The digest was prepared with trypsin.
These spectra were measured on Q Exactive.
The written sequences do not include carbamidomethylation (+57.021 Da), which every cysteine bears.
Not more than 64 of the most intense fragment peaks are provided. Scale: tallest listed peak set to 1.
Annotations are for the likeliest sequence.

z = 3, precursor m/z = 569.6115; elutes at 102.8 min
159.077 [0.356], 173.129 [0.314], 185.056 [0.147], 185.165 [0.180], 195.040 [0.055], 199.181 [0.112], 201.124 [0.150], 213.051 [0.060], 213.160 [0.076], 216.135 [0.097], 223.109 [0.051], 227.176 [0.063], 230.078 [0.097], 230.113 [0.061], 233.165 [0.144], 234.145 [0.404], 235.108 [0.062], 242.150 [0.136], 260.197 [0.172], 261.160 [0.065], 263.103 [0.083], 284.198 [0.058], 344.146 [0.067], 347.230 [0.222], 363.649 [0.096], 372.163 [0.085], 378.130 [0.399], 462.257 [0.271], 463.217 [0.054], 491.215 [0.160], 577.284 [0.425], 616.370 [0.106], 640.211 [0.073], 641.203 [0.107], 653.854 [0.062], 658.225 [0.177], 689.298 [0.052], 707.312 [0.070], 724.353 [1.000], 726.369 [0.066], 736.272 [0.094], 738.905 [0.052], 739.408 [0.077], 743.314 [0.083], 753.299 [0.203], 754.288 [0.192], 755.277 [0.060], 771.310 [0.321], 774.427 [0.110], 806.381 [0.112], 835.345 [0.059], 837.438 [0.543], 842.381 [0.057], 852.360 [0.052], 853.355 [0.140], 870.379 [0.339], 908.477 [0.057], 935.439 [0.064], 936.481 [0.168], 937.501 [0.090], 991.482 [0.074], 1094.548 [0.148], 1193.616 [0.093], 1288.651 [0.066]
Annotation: 234.145: y2 | 347.230: y3 | 462.257: y4 | 577.284: y5 | 724.353: y6 | 837.438: y7 | 230.078: b2 | 658.225: b6 | 771.310: b7 | 870.379: b8 | 216.135: y2-H2O | 213.051: b2-NH3 | 640.211: b6-H2O | 641.203: b6-NH3 | 707.312: b7-CH4SO | 753.299: b7-H2O | 754.288: b7-NH3 | 806.381: b8-CH4SO | 853.355: b8-NH3 | 743.314: a7 | 842.381: a8 | 173.129: LS-CO internal | 185.165: LV-CO internal | 201.124: LS internal | 213.160: LV internal | 233.165: IF-CO internal | 235.108: FD-CO internal | 261.160: IF internal | 263.103: FD internal | 284.198: ALV internal | 344.146: DDL internal | 378.130: FDD internal | 491.215: IFDD internal
Call: DNGM(ox)H(ox)ALVIFDDLSK
Reliability: 70%
Observed mass: 1705.813 Da